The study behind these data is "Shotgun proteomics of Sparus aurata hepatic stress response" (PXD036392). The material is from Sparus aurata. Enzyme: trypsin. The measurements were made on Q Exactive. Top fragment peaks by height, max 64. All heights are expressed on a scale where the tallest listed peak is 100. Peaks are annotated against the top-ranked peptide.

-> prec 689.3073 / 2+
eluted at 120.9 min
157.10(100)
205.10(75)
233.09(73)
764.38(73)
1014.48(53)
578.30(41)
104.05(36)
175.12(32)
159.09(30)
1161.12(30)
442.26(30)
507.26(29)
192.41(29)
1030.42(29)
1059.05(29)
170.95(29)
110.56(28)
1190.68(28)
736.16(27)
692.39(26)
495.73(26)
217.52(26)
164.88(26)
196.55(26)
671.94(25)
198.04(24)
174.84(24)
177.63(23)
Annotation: {"y1 +R": 175.12, "y4 +NFA": 507.26, "y5 +A": 578.30, "y6 +W": 764.38, "y8 +SY": 1014.48, "b2 +TM": 233.09, "a2": 205.10, "immonium M": 104.05, "immonium W": 159.09}
Hits:
* TMMSYWANFAR (prob. 99%)
Modifications: none
Calculated mass: 1376.6006 Da
Precursor error: -0.4 ppm
Bond coverage: 6 of 10
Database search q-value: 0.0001
Precursor neutral mass: 1376.600 Da